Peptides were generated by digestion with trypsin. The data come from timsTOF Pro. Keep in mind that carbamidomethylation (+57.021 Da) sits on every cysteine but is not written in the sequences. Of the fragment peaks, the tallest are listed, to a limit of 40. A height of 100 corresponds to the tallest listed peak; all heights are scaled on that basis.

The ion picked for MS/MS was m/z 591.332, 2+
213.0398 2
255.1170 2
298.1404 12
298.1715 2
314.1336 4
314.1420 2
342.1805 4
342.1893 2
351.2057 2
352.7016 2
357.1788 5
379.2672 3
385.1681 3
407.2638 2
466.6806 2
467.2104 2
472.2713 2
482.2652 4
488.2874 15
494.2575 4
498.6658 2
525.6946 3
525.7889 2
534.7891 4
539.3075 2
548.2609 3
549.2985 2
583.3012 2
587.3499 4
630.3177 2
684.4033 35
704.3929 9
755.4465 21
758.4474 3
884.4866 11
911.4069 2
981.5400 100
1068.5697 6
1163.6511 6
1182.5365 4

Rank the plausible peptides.
ISPEAPVPIMK
P(correct): 0.99

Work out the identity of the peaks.
* 488.2874 = y4
* 587.3499 = y5
* 684.4033 = y6
* 755.4465 = y7
* 884.4866 = y8
* 981.5400 = y9
* 1068.5697 = y10
* 534.7891 = y10^2
* 298.1715 = b3
* 482.2652 = y9-H2O^2
* 525.7889 = y10-H2O^2
* 298.1404 = int PEA
* 314.1336 = int SPE
* 342.1805 = int PIM
* 385.1681 = int SPEA
* 407.2638 = int PVPI
* 494.2575 = int PEAPV

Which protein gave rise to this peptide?
Bifunctional protein HldE (hldE, B2UNE1), residues 35 to 45.

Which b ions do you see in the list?
b3.

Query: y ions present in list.
y4, y5, y6, y7, y8, y9 and y10.

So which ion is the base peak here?
The ion observed at m/z 981.5400 is y9. It represents the last 9 residues (PEAPVPIMK), charge 1+.